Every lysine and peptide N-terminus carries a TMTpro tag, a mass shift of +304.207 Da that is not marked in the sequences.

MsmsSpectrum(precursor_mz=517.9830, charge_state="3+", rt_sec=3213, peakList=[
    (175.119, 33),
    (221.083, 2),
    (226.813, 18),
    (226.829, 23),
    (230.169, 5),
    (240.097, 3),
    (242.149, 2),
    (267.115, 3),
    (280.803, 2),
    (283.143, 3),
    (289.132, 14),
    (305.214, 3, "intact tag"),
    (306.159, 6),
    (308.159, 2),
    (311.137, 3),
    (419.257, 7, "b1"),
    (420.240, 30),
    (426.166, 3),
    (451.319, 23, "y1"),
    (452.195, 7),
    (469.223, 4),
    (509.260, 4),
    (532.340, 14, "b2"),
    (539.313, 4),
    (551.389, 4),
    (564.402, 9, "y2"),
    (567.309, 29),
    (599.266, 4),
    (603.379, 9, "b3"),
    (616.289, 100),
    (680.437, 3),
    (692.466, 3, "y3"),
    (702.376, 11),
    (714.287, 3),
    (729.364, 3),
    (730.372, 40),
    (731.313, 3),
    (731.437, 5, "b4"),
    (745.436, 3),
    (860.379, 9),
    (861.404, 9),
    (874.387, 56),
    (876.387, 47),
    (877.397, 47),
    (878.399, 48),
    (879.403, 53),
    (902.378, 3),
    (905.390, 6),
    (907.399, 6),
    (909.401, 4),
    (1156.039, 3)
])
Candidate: NLAQEQLK
Confidence in the match: 90%
Calculated monoisotopic mass: 1550.9277 Da
Error: -0.4 ppm
Matched intensity: 10%
Taxon: Bdellovibrio bacteriovorus

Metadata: The sample originates from Bdellovibrio bacteriovorus HD100. Experimental condition: strain: HD100 and K-12 MG1655; material: cell pellet; genotype: wild type; medium: Ca/HEPES buffer. Digestion enzyme: trypsin. MS/MS acquired on Orbitrap Fusion Lumos.